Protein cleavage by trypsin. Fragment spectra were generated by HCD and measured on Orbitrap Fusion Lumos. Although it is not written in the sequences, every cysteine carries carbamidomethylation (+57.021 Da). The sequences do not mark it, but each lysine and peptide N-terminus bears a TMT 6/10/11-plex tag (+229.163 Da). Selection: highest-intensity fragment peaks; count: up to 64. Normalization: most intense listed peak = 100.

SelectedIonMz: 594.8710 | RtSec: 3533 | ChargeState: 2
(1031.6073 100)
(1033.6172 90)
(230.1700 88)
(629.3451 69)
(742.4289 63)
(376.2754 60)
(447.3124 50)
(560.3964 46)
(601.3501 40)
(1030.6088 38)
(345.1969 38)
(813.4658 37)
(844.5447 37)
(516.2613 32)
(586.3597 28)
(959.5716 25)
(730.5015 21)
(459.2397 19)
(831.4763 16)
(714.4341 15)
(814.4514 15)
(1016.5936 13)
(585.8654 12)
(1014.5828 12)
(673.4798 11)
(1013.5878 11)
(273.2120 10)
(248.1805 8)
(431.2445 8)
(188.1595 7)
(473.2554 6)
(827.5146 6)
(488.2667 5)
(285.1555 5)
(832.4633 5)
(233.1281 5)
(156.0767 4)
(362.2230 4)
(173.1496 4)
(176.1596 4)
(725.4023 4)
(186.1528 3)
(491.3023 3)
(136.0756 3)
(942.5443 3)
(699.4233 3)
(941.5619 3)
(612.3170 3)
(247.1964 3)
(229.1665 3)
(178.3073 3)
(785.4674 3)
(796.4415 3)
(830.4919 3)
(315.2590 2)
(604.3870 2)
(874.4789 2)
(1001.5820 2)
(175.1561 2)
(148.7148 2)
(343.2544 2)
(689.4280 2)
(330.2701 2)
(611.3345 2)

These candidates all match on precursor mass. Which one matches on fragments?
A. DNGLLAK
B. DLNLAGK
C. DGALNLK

A. Matches among the b and y ions: 12 for A, 4 for B and 5 for C.

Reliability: 0.99
Peak identities: 230.1700 is cleaved tag; 285.1555 is NGL internal; 345.1969 is b1; 376.2754 is y1; 431.2445 is a2; 447.3124 is y2; 459.2397 is b2; 488.2667 is a3; 516.2613 is b3; 560.3964 is y3; 585.8654 is precursor-H2O^2; 586.3597 is precursor-NH3^2; 601.3501 is a4; 611.3345 is b4-H2O; 612.3170 is b4-NH3; 629.3451 is b4; 673.4798 is y4; 714.4341 is a5; 725.4023 is b5-NH3; 730.5015 is y5; 742.4289 is b5; 785.4674 is a6; 796.4415 is b6-NH3; 813.4658 is b6; 827.5146 is y6-NH3; 844.5447 is y6